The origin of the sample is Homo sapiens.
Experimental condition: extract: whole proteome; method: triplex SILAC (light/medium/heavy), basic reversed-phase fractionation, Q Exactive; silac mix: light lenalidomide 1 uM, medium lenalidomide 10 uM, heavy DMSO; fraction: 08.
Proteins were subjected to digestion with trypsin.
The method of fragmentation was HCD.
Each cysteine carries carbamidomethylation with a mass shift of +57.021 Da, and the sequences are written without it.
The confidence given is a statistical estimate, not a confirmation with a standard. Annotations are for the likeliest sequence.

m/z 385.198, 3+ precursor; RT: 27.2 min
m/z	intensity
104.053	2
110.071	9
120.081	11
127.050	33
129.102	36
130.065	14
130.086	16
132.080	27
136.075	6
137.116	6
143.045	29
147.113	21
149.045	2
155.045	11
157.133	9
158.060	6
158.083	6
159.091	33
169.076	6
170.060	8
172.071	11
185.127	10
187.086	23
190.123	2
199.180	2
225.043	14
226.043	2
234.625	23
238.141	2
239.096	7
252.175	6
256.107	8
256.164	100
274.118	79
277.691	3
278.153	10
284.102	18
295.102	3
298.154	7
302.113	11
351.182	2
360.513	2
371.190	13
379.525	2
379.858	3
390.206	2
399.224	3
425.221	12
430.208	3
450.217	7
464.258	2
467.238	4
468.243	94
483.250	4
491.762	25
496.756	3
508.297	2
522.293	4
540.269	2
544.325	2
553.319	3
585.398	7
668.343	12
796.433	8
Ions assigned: 147.113 (y1+); 278.153 (y2+); 425.221 (y3+); 553.319 (y4+); 668.343 (y5+); 796.433 (y6+); 491.762 (y7++); 172.071 (b2+); 129.102 (y1-H2O+); 130.086 (y1-NH3+); 390.206 (y6-NH3++); 483.250 (y7-NH3++); 540.269 (y8-NH3++); 155.045 (b2-NH3+); 430.208 (b7-NH3++); 379.525 (precursor-NH3+++); 104.053 (Imm-M); 120.081 (Imm-F); 159.091 (Imm-W); 379.858 (precursor-NH3+++ isotope)
Proposed sequence: GNWKDKFMK - 99%
PTMs: none; Formula: C53H80N14O13S; Calculated monoisotopic mass: 1152.5750 Da; Order not shown by the fragments: G1-N2